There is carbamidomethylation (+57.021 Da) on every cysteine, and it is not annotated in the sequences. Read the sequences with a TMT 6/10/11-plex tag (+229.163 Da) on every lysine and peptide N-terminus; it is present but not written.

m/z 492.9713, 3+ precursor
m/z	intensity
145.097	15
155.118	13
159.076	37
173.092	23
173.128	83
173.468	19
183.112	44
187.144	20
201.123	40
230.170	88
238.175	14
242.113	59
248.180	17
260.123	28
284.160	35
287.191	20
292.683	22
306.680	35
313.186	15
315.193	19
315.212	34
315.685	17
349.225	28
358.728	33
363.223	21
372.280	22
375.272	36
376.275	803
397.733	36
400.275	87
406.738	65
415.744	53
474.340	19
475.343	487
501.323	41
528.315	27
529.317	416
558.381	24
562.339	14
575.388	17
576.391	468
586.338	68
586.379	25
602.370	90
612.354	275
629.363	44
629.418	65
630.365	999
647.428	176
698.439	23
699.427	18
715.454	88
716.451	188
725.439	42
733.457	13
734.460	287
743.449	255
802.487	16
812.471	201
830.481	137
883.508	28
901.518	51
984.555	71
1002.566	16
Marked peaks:
- 145.097: AT-CO internal
- 159.076: SA internal
- 173.092: AT internal
- 173.128: IS-CO internal
- 183.112: IS-H2O internal
- 201.123: IS internal
- 230.170: whole tag
- 238.175: y2++
- 242.113: SAT-H2O internal
- 260.123: SAT internal
- 287.191: b1+
- 315.212: y4-H2O++
- 358.728: y5-H2O++
- 372.280: a2+
- 376.275: y1+
- 400.275: b2+
- 475.343: y2+
- 501.323: a3+
- 529.317: b3+
- 558.381: y3-H2O+
- 576.391: y3+
- 602.370: a4+
- 612.354: b4-H2O+
- 629.418: y4-H2O+
- 630.365: b4+
- 647.428: y4+
- 715.454: a5+
- 716.451: y5-H2O+
- 725.439: b5-H2O+
- 734.460: y5+
- 743.449: b5+
- 802.487: a6+
- 812.471: b6-H2O+
- 830.481: b6+
- 883.508: b7-H2O+
- 901.518: b7+
- 984.555: b8-H2O+
- 1002.566: b8+
Proposed peptide: GLETISATVK (prob. 99%)
PTMs: only the fixed ones
Theoretical neutral mass: 1475.8965 Da
Precursor error: -3.0 ppm
Bonds covered: 9 of 9
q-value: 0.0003
Measured neutral mass: 1475.892 Da
Stretches of unproven order: none

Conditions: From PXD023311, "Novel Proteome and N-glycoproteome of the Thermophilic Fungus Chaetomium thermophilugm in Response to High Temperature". Taxonomy: Thermochaetoides thermophila. enzyme=trypsin. The instrument was Q Exactive Plus, and the fragmentation method was HCD.